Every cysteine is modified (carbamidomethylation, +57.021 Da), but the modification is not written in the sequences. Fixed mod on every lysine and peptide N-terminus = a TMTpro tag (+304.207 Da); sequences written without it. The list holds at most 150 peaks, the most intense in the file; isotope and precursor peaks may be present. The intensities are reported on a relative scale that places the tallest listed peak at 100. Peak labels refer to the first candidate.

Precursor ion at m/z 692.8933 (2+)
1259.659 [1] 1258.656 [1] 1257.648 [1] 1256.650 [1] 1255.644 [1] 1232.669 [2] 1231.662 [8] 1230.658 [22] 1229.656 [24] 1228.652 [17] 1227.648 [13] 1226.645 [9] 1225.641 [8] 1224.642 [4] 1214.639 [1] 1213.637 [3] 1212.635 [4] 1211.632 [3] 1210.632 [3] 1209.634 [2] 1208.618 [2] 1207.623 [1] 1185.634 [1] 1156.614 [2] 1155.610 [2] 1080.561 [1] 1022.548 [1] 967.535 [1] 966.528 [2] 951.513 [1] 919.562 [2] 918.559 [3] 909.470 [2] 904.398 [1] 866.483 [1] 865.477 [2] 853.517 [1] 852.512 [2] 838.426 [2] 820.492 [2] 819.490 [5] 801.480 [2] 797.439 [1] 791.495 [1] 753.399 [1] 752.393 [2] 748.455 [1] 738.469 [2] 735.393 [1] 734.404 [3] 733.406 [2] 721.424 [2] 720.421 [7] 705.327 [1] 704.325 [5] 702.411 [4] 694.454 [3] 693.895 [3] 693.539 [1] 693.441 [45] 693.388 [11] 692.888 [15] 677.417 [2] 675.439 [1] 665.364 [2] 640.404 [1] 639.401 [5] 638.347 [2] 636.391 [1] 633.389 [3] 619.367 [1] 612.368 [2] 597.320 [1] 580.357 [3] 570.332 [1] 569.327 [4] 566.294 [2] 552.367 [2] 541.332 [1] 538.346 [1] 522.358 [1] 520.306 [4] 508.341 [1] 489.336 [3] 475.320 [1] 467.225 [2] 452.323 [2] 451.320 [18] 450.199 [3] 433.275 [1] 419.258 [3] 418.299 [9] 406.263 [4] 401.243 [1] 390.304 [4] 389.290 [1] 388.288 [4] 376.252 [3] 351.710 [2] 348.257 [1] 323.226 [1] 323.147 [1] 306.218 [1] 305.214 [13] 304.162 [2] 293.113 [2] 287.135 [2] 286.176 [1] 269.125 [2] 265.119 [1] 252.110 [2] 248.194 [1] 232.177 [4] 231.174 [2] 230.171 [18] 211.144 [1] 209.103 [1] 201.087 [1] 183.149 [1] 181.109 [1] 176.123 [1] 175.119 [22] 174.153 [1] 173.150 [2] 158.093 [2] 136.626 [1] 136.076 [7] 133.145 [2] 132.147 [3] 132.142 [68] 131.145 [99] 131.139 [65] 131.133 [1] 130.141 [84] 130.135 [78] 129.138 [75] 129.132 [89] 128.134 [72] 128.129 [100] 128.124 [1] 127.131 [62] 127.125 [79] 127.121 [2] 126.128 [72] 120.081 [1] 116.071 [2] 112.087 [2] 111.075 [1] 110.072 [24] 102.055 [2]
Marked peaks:
175.119	y1 +R
304.162	y2 +E
467.225	y3 +Y
566.294	y4 +V
665.364	y5 +V
752.393	y6 +S
865.477	y7 +L
966.528	y8 +T
419.258	b1 +N
520.306	b2 +T
633.389	b3 +L
720.421	b4 +S
819.490	b5 +V
918.559	b6 +V
158.093	y1-NH3
287.135	y2-NH3
450.199	y3-NH3
702.411	b4-H2O
801.480	b5-H2O
791.495	a5
692.888	prec 2+
286.176	int(SVV)
401.243	int(TLSV)
102.055	Imm-E
112.087	Imm-R-NH3
136.076	Imm-Y
305.214	cleaved tag
126.128	reporter ion
127.121	reporter ion
127.125	reporter ion
127.131	reporter ion
128.124	reporter ion
128.129	reporter ion
128.134	reporter ion
129.132	reporter ion
129.138	reporter ion
130.135	reporter ion
130.141	reporter ion
131.133	reporter ion
131.139	reporter ion
131.145	reporter ion
132.142	reporter ion
132.147	reporter ion
133.145	reporter ion
176.123	y1 isotope
306.218	cleaved tag isotope
693.388	prec 2+ isotope
693.895	prec 2+ 2nd isotope
721.424	b4 isotope
753.399	y6 isotope
820.492	b5 isotope
866.483	y7 isotope
919.562	b6 isotope
967.535	y8 isotope
Top candidate: NTLSVVYER
Match confidence: 99%
Molecular formula: C55[13C]7H102N14[15N]2O19
Calculated monoisotopic mass: 1383.7683 Da
Cleavages seen: 8 of 8
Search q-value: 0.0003
Source protein: Probable methyltransferase PMT14 (At4g18030, Q94EJ6)
Location: 494-502
Protein's organism: Arabidopsis thaliana
Residues the ladder does not order: none

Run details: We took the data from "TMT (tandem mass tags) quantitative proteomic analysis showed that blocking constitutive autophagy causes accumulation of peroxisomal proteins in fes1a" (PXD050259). Material from Arabidopsis thaliana was analysed. Digestion enzyme: trypsin. Run on Q Exactive HF, fragmented with HCD.